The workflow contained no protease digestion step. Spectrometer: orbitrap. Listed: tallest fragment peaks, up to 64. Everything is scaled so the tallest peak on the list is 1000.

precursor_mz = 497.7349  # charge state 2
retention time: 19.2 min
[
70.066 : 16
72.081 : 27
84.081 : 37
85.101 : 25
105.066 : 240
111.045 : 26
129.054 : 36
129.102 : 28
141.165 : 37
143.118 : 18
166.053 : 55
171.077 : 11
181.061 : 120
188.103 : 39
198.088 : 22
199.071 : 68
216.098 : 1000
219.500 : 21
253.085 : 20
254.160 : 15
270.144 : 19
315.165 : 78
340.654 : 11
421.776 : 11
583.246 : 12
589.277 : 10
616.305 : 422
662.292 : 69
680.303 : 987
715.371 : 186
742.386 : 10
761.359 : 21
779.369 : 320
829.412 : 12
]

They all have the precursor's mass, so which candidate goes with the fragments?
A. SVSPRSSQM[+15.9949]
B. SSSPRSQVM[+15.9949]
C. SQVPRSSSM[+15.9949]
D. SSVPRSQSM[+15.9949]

Choose C, SQVPRSSSM[+15.9949]. Looking at matched b and y ions, we get 2 for A, 2 for B, 10 for C and 4 for D.

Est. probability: 0.99
Annotation: 70.07 [imm. P], 72.08 [imm. V], 166.05 [y1+], 188.10 [a2+], 198.09 [b2-H2O+], 199.07 [b2-NH3+], 216.10 [b2+], 253.09 [y2+], 254.16 [internal-PR], 315.17 [b3+], 340.65 [y6++], 583.25 [y5+], 616.31 [y6-CH4SO+], 662.29 [y6-H2O+], 680.30 [y6+], 715.37 [y7-CH4SO+], 742.39 [b7+], 761.36 [y7-H2O+], 779.37 [y7+], 829.41 [b8+]